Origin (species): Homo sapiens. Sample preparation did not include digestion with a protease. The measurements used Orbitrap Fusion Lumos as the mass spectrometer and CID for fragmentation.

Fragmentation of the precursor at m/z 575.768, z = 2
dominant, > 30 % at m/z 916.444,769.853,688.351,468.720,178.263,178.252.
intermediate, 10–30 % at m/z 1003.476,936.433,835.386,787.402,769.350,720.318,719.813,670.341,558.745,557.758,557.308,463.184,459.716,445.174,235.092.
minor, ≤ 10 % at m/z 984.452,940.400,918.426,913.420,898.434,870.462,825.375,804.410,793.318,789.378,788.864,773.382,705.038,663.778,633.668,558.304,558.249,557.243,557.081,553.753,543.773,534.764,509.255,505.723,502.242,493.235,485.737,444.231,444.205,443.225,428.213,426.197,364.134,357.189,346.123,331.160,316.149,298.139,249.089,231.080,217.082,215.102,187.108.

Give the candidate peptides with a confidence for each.
#1 DVTM[Oxidation]PKVESE (prob. 0.99)

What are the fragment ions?
187.108: a2; 215.102: b2; 217.082: y2-H2O; 231.080: int TM[Oxidation]-H2O; 235.092: y2; 249.089: int TM[Oxidation]; 298.139: b3-H2O; 316.149: b3; 346.123: y3-H2O; 364.134: y3; 445.174: b4-H2O; 459.716: y8-H2O²⁺; 463.184: b4; 468.720: y8²⁺; 493.235: b9-H2O²⁺; 502.242: b9²⁺; 543.773: precursor-CH4SO²⁺; 670.341: y6-H2O; 688.351: y6; 787.402: b7; 835.386: y7; 898.434: b8-H2O; 916.444: b8; 918.426: y8-H2O; 936.433: y8; 1003.476: b9

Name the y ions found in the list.
y2, y3, y6, y7 and y8.

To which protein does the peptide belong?
Neuroblast differentiation-associated protein AHNAK (AHNAK, Q09666), residues 837 to 846.

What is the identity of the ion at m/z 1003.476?
At m/z 1003.476 the ion is b9, which denotes the first 9 residues (DVTMPKVES), charge 1+.

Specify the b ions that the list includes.
b2, b3, b4, b7, b8 and b9.